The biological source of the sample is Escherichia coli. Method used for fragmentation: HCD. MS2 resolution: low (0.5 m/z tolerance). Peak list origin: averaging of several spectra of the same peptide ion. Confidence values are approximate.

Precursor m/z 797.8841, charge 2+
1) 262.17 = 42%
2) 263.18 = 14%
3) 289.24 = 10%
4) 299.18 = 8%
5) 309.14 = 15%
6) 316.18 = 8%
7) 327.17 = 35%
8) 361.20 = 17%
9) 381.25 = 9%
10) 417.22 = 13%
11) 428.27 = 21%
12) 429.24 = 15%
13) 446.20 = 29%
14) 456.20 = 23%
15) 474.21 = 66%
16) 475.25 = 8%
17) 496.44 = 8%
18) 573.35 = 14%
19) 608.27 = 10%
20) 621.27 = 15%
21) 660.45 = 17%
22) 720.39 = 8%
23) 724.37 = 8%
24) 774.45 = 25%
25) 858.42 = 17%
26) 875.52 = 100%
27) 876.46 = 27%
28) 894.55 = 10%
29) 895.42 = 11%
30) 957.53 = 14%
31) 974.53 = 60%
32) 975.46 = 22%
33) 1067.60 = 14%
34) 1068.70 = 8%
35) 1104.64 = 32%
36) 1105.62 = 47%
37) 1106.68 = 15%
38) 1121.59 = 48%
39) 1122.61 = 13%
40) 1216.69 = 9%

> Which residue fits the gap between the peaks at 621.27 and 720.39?
The residue matching the gap of 99.12 is valine (V), residue mass 99.07.

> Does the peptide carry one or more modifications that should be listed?
Yes. On the peptide: cyclisation to pyroglutamate on Q1.

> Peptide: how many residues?
Residues: 14.

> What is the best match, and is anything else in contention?
Q[Gln->pyro-Glu]NTFFVTNSGVQNR [firm]

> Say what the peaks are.
- y2+, 289.24
- a3+, 299.18
- b3-H2O+, 309.14
- b3+, 327.17
- y3+, 417.22
- a4+, 446.20
- b4-H2O+, 456.20
- b4+, 474.21
- b4+ isotope, 475.25
- y5+, 573.35
- b5+, 621.27
- y6+, 660.45
- b6+, 720.39
- y7+, 774.45
- y8-NH3+, 858.42
- y8+, 875.52
- y8+ isotope, 876.46
- y9-NH3+, 957.53
- y9+, 974.53
- y9+ isotope, 975.46
- y10+, 1121.59
- y10+ isotope, 1122.61

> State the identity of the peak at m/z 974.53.
The ion observed at m/z 974.53 is y9+. It represents the last 9 residues (VTNSGVQNR), charge 1+.

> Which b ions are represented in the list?
b3, b4, b5 and b6.

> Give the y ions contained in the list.
y2, y3, y5, y6, y7, y8, y9 and y10.